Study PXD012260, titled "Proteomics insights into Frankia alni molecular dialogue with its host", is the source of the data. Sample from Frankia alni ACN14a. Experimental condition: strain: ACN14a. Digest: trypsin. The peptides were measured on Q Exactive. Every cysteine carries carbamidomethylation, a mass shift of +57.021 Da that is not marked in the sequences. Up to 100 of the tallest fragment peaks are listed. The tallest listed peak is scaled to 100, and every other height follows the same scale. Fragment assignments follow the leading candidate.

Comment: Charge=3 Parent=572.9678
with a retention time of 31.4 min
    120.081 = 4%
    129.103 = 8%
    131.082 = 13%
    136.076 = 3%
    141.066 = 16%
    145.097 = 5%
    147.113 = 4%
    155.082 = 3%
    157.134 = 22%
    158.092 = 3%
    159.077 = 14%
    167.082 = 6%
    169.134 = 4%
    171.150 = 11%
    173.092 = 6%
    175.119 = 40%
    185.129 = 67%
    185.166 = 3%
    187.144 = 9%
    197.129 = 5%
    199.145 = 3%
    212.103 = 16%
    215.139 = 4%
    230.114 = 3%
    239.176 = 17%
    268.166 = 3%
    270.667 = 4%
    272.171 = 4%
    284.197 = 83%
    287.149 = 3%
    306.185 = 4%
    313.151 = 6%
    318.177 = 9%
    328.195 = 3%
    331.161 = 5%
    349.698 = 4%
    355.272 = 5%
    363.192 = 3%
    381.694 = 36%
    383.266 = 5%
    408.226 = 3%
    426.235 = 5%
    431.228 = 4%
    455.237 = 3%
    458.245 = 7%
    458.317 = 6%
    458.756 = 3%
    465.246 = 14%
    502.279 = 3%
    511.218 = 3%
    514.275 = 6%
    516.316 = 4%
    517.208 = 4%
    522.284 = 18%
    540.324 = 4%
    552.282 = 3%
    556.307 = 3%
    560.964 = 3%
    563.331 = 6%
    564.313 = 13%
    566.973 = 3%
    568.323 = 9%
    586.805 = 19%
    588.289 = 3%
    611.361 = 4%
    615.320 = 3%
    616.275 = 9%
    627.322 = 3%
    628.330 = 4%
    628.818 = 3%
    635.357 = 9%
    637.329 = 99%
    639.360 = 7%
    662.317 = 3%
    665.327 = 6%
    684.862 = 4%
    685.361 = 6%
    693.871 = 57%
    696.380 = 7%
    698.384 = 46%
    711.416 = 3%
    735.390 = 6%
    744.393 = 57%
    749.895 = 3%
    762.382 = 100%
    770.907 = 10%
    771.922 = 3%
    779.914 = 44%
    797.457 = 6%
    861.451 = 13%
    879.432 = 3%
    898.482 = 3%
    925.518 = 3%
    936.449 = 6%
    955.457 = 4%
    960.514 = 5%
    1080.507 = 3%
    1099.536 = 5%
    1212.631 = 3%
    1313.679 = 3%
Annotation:
ion	m/z
y1	175.12
y4	516.32
y9++	522.28
y10++	586.81
y11++	637.33
y12++	693.87
y13++	744.39
y14++	779.91
b2	159.08
b3	230.11
b4	331.16
y1-NH3	158.09
y5-NH3	628.33
y8-NH3	898.48
y11-NH3++	628.82
y12-H2O++	684.86
y12-NH3++	685.36
y13-H2O++	735.39
y14-H2O++	770.91
b2-H2O	141.07
b3-H2O	212.10
b4-H2O	313.15
b5-H2O	426.24
a2	131.08
Ranked matches: {"GTATLTEQGGRELIDR": "almost certain"}
Mods: none
Molecular formula: C70H121N23O27
Cleavages seen: 8 of 15
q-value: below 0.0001
From protein: Pyridoxamine 5'-phosphate oxidase N-terminal domain-containing protein (FRAAL6522, Q0RBN9)
Position in protein: 74-89
Measured neutral mass: 1715.882 Da
Stretches of unproven order: G1-T2, Q8-E12, L13-D15